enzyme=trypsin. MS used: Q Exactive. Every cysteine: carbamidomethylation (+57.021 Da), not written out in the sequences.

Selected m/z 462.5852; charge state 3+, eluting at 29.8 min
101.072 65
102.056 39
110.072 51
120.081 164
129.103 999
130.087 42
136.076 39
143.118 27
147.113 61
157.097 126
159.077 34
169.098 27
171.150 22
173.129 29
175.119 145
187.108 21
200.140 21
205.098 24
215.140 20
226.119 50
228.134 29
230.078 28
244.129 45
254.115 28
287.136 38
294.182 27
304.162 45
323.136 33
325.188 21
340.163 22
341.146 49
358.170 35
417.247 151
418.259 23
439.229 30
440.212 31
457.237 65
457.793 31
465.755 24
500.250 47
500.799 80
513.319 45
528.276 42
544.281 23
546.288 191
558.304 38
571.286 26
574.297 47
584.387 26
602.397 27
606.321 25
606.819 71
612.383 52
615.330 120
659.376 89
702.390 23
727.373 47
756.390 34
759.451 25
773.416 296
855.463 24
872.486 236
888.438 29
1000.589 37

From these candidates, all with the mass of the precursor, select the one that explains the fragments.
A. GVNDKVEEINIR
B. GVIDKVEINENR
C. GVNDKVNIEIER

C, which is GVNDKVNIEIER.

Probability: 0.99
Identified fragments:
y1 +R 175.12
y2 +E 304.16
y3 +I 417.25
y4 +E 546.29
y5 +I 659.38
y6 +N 773.42
y7 +V 872.49
y8 +K 1000.59
y8 2+ 500.80
y9 2+ +D 558.30
y10 2+ +N 615.33
b2 +GV 157.10
b7 727.37
b11 2+ 606.32
y2-NH3 287.14
y4-H2O 528.28
y6-NH3 756.39
y7-NH3 855.46
y10-NH3 2+ 606.82
b3-NH3 254.12
a2 129.10
internal-NI-CO 200.14
internal-NI 228.13
internal-ND 230.08
internal-DK 244.13
internal-NDK 358.17
imm E 102.06